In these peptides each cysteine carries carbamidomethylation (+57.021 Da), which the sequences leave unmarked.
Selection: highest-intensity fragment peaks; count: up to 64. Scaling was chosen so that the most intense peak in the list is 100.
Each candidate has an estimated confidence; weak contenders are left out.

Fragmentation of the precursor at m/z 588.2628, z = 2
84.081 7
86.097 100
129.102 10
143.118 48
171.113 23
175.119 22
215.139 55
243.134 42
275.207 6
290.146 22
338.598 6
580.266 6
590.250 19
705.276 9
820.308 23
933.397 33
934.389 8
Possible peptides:
1. LEIDDQGDDR 0.99
Chemical formula: C46H74N14O22; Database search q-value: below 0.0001; Neutral mass: 1174.511 Da; Order not shown by the fragments: L1-E2, Q6-D8
Fragment annotation: immonium L/I = 86.097 | a2 = 215.139 | b2 = 243.134 | y8 = 933.397 | y7 = 820.308 | y1 = 175.119 | y2 = 290.146 | y5 = 590.250 | y6 = 705.276

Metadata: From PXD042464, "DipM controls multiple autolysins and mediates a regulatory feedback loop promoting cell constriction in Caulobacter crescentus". The biological source of the sample is Caulobacter vibrioides. Enzymatic digestion was performed using trypsin. Acquired on Q Exactive Plus with HCD.